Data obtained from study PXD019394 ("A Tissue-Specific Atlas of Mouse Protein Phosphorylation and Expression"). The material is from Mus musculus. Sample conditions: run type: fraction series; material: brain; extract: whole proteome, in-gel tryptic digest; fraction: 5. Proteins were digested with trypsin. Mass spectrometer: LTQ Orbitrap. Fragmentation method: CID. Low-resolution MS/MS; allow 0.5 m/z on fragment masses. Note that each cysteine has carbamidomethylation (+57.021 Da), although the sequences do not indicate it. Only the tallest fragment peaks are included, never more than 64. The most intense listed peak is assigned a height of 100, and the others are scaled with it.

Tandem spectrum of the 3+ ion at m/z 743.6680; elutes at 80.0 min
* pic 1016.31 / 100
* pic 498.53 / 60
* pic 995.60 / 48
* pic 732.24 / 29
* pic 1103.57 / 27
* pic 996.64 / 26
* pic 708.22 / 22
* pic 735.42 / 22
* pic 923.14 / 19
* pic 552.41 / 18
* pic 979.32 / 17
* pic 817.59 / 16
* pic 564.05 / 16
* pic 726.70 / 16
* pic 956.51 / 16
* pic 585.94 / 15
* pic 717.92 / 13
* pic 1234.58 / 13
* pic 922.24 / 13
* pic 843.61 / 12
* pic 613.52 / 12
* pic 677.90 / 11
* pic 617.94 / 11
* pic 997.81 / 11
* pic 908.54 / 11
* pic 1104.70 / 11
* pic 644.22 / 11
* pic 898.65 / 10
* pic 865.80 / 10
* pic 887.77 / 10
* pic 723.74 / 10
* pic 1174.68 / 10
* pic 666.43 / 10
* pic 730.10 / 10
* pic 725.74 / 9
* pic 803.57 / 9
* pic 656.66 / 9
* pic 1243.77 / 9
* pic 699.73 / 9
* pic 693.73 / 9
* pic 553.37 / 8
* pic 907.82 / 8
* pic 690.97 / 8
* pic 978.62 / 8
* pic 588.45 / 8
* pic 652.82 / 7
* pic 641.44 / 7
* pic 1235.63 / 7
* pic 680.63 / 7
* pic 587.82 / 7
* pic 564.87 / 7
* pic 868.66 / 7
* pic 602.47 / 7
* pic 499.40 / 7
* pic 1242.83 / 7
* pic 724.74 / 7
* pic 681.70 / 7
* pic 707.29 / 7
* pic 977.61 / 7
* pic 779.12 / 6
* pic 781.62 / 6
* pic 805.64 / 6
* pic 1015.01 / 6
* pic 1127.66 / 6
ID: M(ox)SNYDTDLFMPYFEAIQK
Match confidence: 90%
Other possibilities: none in contention
Mods: oxidation on M1
Chemical formula: C101H145N21O32S2
Error: +0.7 ppm
From protein: Alanine--tRNA ligase, cytoplasmic (Aars1, Q8BGQ7)
Taxon: Mus musculus
Stretches of unproven order: M1-L8, E14-K18
Fragment assignments: 588.45 -> y5 | 735.42 -> y6 | 898.65 -> y7 | 995.60 -> y8 | 498.53 -> y8++ | 564.05 -> y9++ | 956.51 -> b8 | 1103.57 -> b9 | 552.41 -> b9++ | 1234.58 -> b10 | 617.94 -> b10++ | 666.43 -> b11++ | 977.61 -> y8-H2O | 978.62 -> y8-NH3 | 996.64 -> y8 isotope | 1104.70 -> b9 isotope | 1235.63 -> b10 isotope